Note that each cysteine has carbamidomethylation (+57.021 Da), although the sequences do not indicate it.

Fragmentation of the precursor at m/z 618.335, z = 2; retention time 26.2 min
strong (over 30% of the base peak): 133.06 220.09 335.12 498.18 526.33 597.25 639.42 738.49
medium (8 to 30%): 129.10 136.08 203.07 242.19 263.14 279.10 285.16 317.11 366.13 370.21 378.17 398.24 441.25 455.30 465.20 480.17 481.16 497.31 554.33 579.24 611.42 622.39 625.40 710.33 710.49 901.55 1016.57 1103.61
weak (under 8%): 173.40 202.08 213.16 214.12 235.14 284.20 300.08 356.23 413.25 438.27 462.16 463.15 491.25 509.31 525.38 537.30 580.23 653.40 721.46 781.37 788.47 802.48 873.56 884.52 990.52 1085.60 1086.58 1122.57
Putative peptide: IKNVAIVYDSN (prob. 0.99)
Mods: none | Share of listed intensity explained: 88% | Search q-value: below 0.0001 | Protein: Leucine-specific-binding protein (livK, A0A0D8FQH3) | Location: 185-195 | Species: Ferrimicrobium acidiphilum | Termini: one end was not made by the enzyme | Order taken from the database: none
Explained peaks:
133.06 y1
136.08 immonium Y
202.08 y2-H2O
203.07 y2-NH3
213.16 int(IV)
214.12 int(NV)
220.09 y2
235.14 int(VY-CO)
242.19 b2
263.14 int(VY)
279.10 int(YD)
284.20 int(VAI)
285.16 int(NVA)
317.11 y3-H2O
335.12 y3
356.23 b3
366.13 int(YDS)
378.17 int(VYD)
398.24 int(NVAI)
413.25 int(KNVA)
438.27 b4-NH3
455.30 b4
465.20 int(VYDS)
480.17 y4-H2O
491.25 int(IVYD)
498.18 y4
509.31 b5-NH3
526.33 b5
579.24 y5-H2O
580.23 y5-NH3
597.25 y5
611.42 a6
622.39 b6-NH3
639.42 b6
710.33 y6
710.49 a7
721.46 b7-NH3
738.49 b7
781.37 y7
873.56 a8
884.52 b8-NH3
901.55 b8
1016.57 b9
1085.60 b10-H2O
1086.58 b10-NH3
1103.61 b10
1122.57 y10

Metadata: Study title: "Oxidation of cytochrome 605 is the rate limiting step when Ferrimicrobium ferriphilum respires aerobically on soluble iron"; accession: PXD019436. The sample was obtained from Ferrimicrobium acidiphilum DSM 19497. The sample: run type: fraction series; strain: DSM 19497; material: cells; fraction: basic reverse phase fraction 08. Proteolytic enzyme: trypsin. Fragmentation by HCD; spectra measured on Orbitrap Fusion.